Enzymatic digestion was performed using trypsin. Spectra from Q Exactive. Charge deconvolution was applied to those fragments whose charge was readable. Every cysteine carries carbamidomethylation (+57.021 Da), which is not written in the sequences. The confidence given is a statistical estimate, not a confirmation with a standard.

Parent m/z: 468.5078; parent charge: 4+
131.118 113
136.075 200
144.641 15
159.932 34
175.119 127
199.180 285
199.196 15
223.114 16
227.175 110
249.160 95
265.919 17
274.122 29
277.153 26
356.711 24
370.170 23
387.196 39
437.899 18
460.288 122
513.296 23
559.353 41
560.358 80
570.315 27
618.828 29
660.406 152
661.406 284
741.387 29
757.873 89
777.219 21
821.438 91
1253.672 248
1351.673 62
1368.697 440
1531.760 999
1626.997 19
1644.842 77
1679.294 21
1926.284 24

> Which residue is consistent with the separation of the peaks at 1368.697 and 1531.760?
The gap amounts to 163.063; the matching residue is tyrosine (Y) at residue mass 163.063.

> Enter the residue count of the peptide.
Length: 16 residues.

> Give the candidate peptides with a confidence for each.
LLIYDNNKRPSGIPDR
How sure: very high, 99%
Also possible: none

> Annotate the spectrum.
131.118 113 ?
136.075 200 imm. Y
144.641 15 ?
159.932 34 ?
175.119 127 y1
199.180 285 a2
199.196 15 ?
223.114 16 ?
227.175 110 b2
249.160 95 int(IY-CO)
265.919 17 ?
274.122 29 ?
277.153 26 int(IY)
356.711 24 ?
370.170 23 y3-NH3
387.196 39 y3
437.899 18 ?
460.288 122 ?
513.296 23 y9^2+
559.353 41 ?
560.358 80 ?
570.315 27 y10^2+
618.828 29 y11-NH3^2+
660.406 152 ?
661.406 284 ?
741.387 29 y7
757.873 89 y13-NH3^2+
777.219 21 ?
821.438 91 ?
1253.672 248 y11
1351.673 62 y12-NH3
1368.697 440 y12
1531.760 999 y13
1626.997 19 ?
1644.842 77 y14
1679.294 21 ?
1926.284 24 ?

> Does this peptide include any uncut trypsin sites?
Cleavage did not occur after K8; the total is 1.